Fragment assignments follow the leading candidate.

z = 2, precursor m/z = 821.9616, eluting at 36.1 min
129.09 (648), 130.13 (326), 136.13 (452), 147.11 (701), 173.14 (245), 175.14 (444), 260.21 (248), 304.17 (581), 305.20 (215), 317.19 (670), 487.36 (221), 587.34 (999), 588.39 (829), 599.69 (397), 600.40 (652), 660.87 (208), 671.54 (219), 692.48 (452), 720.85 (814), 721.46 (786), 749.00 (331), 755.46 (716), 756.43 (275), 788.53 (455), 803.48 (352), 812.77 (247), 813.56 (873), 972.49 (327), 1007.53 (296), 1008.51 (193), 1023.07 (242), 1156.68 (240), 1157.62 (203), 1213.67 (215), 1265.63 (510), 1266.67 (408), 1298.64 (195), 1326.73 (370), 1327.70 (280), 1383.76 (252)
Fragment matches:
147.11,y_1 +K
260.21,y_2 +L
317.19,y_3 +G
487.36,y_5 +GI
671.54,y_7 +IA
720.85,y_13^2
972.49,b_8
1156.68,b_10 +IA
1213.67,b_11 +G
1326.73,b_12 +I
1383.76,b_13 +G
692.48,b_13^2
749.00,b_14^2 +L
129.09,y_1-H2O
175.14,a_2
1298.64,a_12
812.77,precursor-H2O^2
1157.62,b_10 13C
1327.70,b_12 13C
Candidates, best first:
1) SDKEQLRDIAGIGLK: high, 99%
Mods: none
Calculated monoisotopic mass: 1641.9050 Da
Cleavages seen: 7 of 14
Protein: Cullin-associated NEDD8-dissociated protein 2 (CAND2, O75155)
Residues: 97-111
Taxon: Homo sapiens
Order not shown by the fragments: S1-D2, K3-D8, I9-A10

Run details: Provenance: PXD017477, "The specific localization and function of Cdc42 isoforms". The origin of the sample is Homo sapiens. Sample conditions: strain: HEK; material: cell lysate; extract: GFP-Trap immunoprecipitation, on-bead trypsin/LysC digest; time: 2 days after transfection. Protease for the digest: trypsin. Run on Orbitrap Fusion, fragmented with HCD. The fragment scans are low resolution (about ±0.5 m/z).